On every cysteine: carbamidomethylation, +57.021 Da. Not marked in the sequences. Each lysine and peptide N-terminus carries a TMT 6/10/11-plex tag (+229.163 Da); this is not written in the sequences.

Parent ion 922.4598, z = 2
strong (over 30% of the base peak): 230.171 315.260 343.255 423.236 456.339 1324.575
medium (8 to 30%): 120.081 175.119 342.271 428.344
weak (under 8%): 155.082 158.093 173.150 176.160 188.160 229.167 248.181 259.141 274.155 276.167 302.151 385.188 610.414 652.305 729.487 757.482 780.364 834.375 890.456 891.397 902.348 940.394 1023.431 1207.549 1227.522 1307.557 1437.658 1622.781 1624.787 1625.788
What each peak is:
tag ion: 230.171
b(1): 343.255
a(1): 315.260
b(2): 456.339
y(12)-CH4SO: 1324.575
y(3): 423.236
y(1): 175.119
a(2): 428.344
imm. F: 120.081
y(13)-CH4SO: 1437.658
a(5): 729.487
y(8): 940.394
y(7): 780.364
y(11)-CH4SO: 1227.522
b(5): 757.482
internal-PG: 155.082
y(9)-CH4SO: 1023.431
y(6): 652.305
y(2)-NH3: 259.141
b(4): 610.414
internal-PGF: 302.151
y(1)-NH3: 158.093
parent-CH4SO 2+: 890.456
y(2): 276.167
Candidates, best first: {"IIPGFM(ox)CQGGDFTR": "99%"}
Chemical formula: C78[13C]4H127N20[15N]O23S2 | Mass error: +4.9 ppm | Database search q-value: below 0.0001 | Source protein: Peptidyl-prolyl cis-trans isomerase A (Ppia, P17742) | Protein's organism: Mus musculus

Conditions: Species of origin: Mus musculus. Recorded for this sample: material: spinal cord, Triton X-100 insoluble fraction; extract: 0.5% Triton X-100 insoluble fraction. The proteins had been digested by trypsin. Run on Orbitrap Fusion Lumos.